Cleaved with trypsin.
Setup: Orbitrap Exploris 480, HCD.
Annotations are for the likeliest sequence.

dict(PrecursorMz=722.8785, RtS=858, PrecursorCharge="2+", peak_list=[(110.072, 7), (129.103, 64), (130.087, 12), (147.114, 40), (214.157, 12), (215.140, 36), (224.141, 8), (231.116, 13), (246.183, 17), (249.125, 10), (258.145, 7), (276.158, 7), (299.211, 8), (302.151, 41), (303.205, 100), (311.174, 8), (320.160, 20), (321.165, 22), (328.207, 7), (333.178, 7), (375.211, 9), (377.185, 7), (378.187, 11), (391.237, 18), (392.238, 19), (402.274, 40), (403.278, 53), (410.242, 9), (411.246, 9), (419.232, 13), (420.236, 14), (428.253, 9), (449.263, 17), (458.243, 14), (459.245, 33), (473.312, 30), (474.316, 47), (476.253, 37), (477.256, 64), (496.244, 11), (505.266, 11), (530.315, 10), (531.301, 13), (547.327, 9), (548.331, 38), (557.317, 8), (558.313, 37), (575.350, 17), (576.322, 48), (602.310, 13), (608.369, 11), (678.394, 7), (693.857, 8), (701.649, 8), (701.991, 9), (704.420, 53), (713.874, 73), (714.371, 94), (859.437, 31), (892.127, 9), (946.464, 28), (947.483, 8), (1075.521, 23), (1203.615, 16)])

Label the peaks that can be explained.
147.11  y1 +K
276.16  y2 +E
505.27  y5 +SAA
859.44  y8 +PWA
946.46  y9 +S
1075.52  y10 +E
1203.62  y11 +K
602.31  y11(2+)
129.10  y1-H2O
130.09  y1-NH3
258.15  y2-H2O
224.14  b2-H2O
214.16  a2
713.87  precursor-H2O(2+)
714.37  precursor-NH3(2+)

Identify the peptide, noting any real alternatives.
QLKESPWASAAEK
ID confidence: very strong, 99%

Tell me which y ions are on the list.
y1, y2, y5, y8, y9, y10 and y11.

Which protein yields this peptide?
4-hydroxy-3-methylbut-2-enyl diphosphate reductase (ispH, A0A8S0WGN4), residues 567 to 579.